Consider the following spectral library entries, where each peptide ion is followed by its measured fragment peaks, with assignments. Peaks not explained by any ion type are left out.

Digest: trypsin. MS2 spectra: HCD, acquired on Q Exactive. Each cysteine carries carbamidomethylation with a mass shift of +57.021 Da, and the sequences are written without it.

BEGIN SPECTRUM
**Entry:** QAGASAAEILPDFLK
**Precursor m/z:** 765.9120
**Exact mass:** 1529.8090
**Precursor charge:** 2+
mz,intensity,Annotation
120.08,29,imm F
129.10,16,y1-H2O
147.11,13,y1
159.08,8,internal AS
172.11,18,a2
182.09,11,b2-H2O
183.08,7,b2-NH3
199.18,19,internal IL-CO
200.10,30,b2
227.18,16,internal IL
235.11,37,internal DF-CO
240.10,7,b3-NH3
257.12,12,b3
260.20,10,y2
263.10,60,internal DF
310.15,14,b4-H2O
311.13,31,b4-NH3
328.16,12,b4
360.15,13,internal PDF
397.18,7,b5-H2O
398.17,17,b5-NH3
407.27,12,y3
469.20,17,b6-NH3
486.23,9,b6
540.24,15,b7-NH3
619.34,100,y5
669.28,12,b8-NH3
732.43,40,y6
756.91,78,prec-H2O^2
845.52,23,y7
894.47,12,b10-H2O
974.56,33,y8
1045.59,46,y9
1116.63,29,y10
1203.66,33,y11
1331.71,24,y13
END SPECTRUM
Match confidence: 0.99

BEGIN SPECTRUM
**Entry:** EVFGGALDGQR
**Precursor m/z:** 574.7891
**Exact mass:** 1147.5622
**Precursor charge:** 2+
mz,intensity,Annotation
84.05,18,imm E-H2O
86.10,92,imm L/I
101.07,59,imm Q
102.06,27,a1
120.08,100,imm F
158.09,10,y1-NH3
175.12,38,y1
201.12,54,a2
229.12,21,b2
360.20,16,y3
475.22,12,y4
588.31,18,y5
659.35,11,y6
716.36,20,y7
773.39,33,y8
920.46,29,y9
END SPECTRUM
Match confidence: 0.99